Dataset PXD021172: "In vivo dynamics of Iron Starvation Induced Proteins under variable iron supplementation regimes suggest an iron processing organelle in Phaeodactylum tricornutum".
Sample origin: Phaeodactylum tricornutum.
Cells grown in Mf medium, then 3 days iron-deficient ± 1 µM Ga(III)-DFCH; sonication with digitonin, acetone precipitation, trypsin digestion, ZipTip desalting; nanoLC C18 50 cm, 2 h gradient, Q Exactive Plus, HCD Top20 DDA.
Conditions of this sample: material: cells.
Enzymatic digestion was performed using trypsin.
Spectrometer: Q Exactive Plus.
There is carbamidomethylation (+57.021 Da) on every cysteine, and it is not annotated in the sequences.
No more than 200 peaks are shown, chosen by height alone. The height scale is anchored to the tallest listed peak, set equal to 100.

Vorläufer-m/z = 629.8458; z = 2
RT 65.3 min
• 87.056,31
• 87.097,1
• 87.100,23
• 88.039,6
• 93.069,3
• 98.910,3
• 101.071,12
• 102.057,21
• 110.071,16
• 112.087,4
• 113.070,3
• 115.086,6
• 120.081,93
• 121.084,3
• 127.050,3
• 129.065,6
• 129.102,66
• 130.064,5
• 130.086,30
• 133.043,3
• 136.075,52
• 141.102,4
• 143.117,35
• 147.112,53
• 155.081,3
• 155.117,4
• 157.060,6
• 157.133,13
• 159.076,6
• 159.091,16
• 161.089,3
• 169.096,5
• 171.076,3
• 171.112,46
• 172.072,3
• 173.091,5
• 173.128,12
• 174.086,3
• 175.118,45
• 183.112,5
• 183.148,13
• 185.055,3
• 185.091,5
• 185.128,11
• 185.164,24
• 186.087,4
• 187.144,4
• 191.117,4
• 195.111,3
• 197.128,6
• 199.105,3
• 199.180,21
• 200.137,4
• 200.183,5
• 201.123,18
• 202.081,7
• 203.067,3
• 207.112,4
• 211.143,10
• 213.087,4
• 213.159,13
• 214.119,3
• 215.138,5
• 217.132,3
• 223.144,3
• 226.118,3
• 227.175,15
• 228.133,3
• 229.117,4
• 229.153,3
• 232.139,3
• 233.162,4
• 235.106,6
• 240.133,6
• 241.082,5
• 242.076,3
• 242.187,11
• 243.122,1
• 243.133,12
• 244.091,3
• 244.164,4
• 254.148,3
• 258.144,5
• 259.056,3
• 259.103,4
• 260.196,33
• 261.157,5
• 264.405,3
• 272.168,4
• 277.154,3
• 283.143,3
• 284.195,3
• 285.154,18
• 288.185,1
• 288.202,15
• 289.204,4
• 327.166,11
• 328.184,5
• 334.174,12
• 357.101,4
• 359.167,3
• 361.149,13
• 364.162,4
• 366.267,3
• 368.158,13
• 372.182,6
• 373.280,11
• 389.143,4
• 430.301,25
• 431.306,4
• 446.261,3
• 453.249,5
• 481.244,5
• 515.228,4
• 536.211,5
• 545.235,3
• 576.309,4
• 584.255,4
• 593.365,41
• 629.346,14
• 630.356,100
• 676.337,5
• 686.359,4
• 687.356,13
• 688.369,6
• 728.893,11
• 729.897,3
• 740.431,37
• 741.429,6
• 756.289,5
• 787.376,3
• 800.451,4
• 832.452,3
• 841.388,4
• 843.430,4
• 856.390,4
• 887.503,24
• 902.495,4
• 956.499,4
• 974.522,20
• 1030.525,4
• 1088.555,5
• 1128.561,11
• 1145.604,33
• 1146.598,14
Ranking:
- IGNSFFYGILK: 99%
PTMs: none
Chemical formula: C62H91N13O15
Theoretical neutral mass: 1257.6758 Da
From protein: Ribosomal protein S2 (rps2, A0A6G7IUY6)
Protein positions: 179-189
Organism: Phaeodactylum tricornutum
Precursor neutral mass: 1257.677 Da
Residues the ladder does not order: none
Peak labels:
147.112 → y(1) +K
260.196 → y(2) +L
373.280 → y(3) +I
430.301 → y(4) +G
593.365 → y(5) +Y
740.431 → y(6) +F
887.503 → y(7) +F
974.522 → y(8) +S
1145.604 → y(10) +GN
171.112 → b(2) +IG
285.154 → b(3) +N
372.182 → b(4) +S
129.102 → y(1)-H2O
130.086 → y(1)-NH3
242.187 → y(2)-H2O
1128.561 → y(10)-NH3
143.117 → a(2)
172.072 → int GN
174.086 → int NS-CO
199.180 → int IL-CO
202.081 → int NS
207.112 → int SF-CO
227.175 → int IL
235.106 → int SF
259.103 → int GNS
284.195 → int GIL
334.174 → int YGI
368.158 → int FYG
481.244 → int FYGI
515.228 → int FFYG
545.235 → int SFFY
87.056 → Imm-N
120.081 → Imm-F
136.075 → Imm-Y
121.084 → Imm-F isotope
200.183 → int IL-CO isotope
431.306 → y(4) isotope
741.429 → y(6) isotope
1146.598 → y(10) isotope